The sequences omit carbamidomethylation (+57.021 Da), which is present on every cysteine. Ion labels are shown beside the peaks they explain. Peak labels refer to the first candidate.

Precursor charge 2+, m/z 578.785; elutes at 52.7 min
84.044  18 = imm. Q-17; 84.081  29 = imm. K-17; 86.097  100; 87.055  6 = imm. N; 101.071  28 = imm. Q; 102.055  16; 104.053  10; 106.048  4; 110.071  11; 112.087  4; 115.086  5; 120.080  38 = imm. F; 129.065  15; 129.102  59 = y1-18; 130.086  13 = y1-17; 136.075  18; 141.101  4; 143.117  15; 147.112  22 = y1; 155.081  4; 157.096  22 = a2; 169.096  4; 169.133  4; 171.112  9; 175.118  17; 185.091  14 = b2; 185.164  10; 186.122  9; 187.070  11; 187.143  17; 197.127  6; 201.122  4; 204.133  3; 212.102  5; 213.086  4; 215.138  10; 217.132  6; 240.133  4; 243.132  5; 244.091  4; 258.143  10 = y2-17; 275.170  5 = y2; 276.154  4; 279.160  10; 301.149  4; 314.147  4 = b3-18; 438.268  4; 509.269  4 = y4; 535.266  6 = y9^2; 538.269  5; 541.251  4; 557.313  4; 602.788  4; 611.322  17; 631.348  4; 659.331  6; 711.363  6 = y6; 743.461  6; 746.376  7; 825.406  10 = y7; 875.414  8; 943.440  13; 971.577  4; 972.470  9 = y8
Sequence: SPFNTTSFQK
Confidence: high, 99%
Close rivals: none in contention
PTMs: none; Molecular formula: C52H77N13O17; Explained intensity: 41%; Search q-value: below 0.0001; Protein match: Elongator complex protein 4 (ELP4, A0A671VTU1); Location: 16-25

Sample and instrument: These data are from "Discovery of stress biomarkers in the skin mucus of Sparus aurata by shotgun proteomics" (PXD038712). In terms of species, the sample is from Sparus aurata. Gilthead seabream were exposed to mild and more intense levels of different stressors (overcrowding, repeated net-handling, hypoxia) in triplicate tanks, with four fish per tank sampled. Skin mucus proteomes were profiled by shotgun proteomics to find minimally invasive stress biomarkers and stress-related pathway changes. Recorded for this sample: material: skin mucus; treatment: hypoxia. Digested with trypsin. Measured on Q Exactive.